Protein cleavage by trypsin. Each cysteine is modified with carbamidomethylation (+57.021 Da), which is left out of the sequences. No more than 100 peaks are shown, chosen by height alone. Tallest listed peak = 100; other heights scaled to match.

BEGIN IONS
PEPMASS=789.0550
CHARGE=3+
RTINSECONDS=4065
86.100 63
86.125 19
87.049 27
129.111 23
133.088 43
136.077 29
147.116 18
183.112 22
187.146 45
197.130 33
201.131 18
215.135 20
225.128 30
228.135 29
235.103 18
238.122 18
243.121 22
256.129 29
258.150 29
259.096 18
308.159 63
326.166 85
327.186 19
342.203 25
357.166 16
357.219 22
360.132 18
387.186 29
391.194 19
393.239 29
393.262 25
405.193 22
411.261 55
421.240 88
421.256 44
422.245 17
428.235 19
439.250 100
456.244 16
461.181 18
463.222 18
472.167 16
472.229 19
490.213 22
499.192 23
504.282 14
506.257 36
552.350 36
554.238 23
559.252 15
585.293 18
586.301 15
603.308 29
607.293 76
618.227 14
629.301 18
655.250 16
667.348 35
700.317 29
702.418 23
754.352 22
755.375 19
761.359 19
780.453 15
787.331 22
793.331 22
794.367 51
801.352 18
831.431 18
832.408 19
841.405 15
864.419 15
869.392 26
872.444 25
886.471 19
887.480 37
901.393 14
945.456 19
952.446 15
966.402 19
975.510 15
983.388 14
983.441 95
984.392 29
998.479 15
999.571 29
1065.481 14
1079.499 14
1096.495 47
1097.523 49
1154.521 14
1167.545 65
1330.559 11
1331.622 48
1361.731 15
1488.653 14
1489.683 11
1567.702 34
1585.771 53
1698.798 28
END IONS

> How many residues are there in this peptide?
It has 21 residues.

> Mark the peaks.
y1 147.116; y3 405.193; y5 607.293; y6 754.352; y7 869.392; y8 983.441; y9 1096.495; y10 1167.545; y13 1488.653; y15 1698.798; b2 225.128; b3 326.166; b4 439.250; b5 552.350; b7 780.453; y2-18 258.150; y3-18 387.186; y8-17 966.402; y9-17 1079.499; y14-18 1567.702; y15-17^2+ 841.405; b3-18 308.159; b4-18 421.240; a2 197.130; a4 411.261; int PGT 256.129; int IID 342.203; int PGTYAL 603.308; immonium Y 136.077; b4-18 isotope 422.245

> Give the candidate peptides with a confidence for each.
[Gln->pyro-Glu]-QITIIDLPGTYALNDFTTEEK (0.99)

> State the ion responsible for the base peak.
m/z 439.250 = b4; the first 4 residues (QITI), charge 1+.

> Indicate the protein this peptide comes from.
Fe(2+) transporter FeoB (feoB, O25396, Helicobacter pylori), residues 51 to 71.

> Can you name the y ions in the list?
y1, y3, y5, y6, y7, y8, y9, y10, y13 and y15.

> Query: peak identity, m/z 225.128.
What appears at m/z 225.128 is b2, namely the first 2 residues (QI), charge 1+.